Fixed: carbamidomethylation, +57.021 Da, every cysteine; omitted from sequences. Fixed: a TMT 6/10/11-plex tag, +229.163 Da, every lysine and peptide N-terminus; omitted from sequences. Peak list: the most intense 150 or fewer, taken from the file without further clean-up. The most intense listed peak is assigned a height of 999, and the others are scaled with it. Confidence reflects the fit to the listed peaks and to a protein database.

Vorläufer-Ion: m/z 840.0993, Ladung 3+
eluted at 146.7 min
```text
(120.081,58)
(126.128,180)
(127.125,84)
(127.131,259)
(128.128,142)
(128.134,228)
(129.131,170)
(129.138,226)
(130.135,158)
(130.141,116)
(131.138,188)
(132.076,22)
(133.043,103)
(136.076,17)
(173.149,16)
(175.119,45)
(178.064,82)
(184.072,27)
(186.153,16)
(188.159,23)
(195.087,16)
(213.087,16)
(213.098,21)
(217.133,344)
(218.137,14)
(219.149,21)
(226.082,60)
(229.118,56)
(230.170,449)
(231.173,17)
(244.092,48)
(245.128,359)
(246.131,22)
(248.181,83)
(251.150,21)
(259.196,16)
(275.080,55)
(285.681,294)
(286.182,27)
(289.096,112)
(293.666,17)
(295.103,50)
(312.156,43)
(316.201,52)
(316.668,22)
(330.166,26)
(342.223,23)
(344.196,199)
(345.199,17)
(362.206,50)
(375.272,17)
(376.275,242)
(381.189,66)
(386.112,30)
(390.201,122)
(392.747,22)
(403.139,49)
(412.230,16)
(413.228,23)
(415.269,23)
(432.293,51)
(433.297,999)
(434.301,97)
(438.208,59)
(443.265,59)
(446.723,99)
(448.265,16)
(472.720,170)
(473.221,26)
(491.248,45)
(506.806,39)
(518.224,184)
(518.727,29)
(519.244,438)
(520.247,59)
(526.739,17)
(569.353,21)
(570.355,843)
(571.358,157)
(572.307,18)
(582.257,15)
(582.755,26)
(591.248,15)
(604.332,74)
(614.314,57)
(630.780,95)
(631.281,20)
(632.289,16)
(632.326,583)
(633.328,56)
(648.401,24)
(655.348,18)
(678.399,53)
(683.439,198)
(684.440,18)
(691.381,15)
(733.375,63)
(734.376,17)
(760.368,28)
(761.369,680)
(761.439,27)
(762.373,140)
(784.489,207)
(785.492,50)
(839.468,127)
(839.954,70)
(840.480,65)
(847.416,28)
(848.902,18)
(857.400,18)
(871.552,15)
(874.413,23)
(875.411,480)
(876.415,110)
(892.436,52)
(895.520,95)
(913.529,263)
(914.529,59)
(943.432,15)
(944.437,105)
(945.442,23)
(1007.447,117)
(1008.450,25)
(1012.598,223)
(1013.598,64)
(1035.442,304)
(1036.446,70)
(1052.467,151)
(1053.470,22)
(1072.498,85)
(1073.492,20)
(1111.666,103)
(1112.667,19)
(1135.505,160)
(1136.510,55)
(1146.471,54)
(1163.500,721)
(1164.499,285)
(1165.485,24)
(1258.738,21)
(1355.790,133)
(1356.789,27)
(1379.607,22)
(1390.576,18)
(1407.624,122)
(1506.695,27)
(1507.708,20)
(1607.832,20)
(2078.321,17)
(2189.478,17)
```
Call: CELENCQPFVVETLHGK
Assignment confidence: near certain, 99%
Mods: only the fixed ones; Theoretical neutral mass: 2517.2762 Da; Cleavages seen: 16 of 16; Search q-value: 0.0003; Source protein: Amidophosphoribosyltransferase (PPAT, Q06203); Residues: 100-116; Neutral mass: 2517.276 Da
Interpreted peaks:
120.081,imm F
126.128,reporter
127.125,reporter
127.131,reporter
128.128,reporter
128.134,reporter
129.131,reporter
129.138,reporter
130.135,reporter
130.141,reporter
131.138,reporter
133.043,imm C(cam)
195.087,int. HG
217.133,int. PF-CO
218.137,int. PF-CO iso1
226.082,int. EN-H2O
229.118,int. VE
230.170,tag ion
231.173,tag ion iso1
244.092,int. EN
245.128,int. PF
246.131,int. PF iso1
251.150,int. LH
275.080,int. NC
285.681,y3 2+
286.182,y3 2+ iso1
289.096,int. CQ
312.156,int. VET-H2O
330.166,int. VET
342.223,y4 2+
344.196,int. PFV
345.199,int. PFV iso1
362.206,a1
376.275,y1
390.201,b1
392.747,y5 2+
403.139,int. NCQ
433.297,y2
434.301,y2 iso1
443.265,int. PFVV
448.265,y6-H2O 2+
491.248,a2
506.806,y7 2+
519.244,b2
520.247,b2 iso1
570.355,y3
571.358,y3 iso1
572.307,int. PFVVE
604.332,a3
614.314,b3-H2O
632.326,b3
633.328,b3 iso1
678.399,y10 2+
683.439,y4
684.440,y4 iso1
733.375,a4
734.376,a4 iso1
761.369,b4
762.373,b4 iso1
784.489,y5
785.492,y5 iso1
847.416,a5
857.400,b5-H2O
875.411,b5
876.415,b5 iso1
895.520,y6-H2O
913.529,y6
914.529,y6 iso1
1007.447,a6
1008.450,a6 iso1
1012.598,y7
1013.598,y7 iso1
1035.442,b6
1036.446,b6 iso1
1111.666,y8
1112.667,y8 iso1
1135.505,a7
1136.510,a7 iso1
1146.471,b7-NH3
1163.500,b7
1164.499,b7 iso1
1258.738,y9
1355.790,y10
1356.789,y10 iso1
1407.624,b9
1506.695,b10
1507.708,b10 iso1

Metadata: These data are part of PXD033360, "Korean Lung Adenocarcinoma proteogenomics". Species of origin: Homo sapiens. Enzymatic digestion was performed using trypsin. The spectra come from Q Exactive, and fragmentation was by HCD.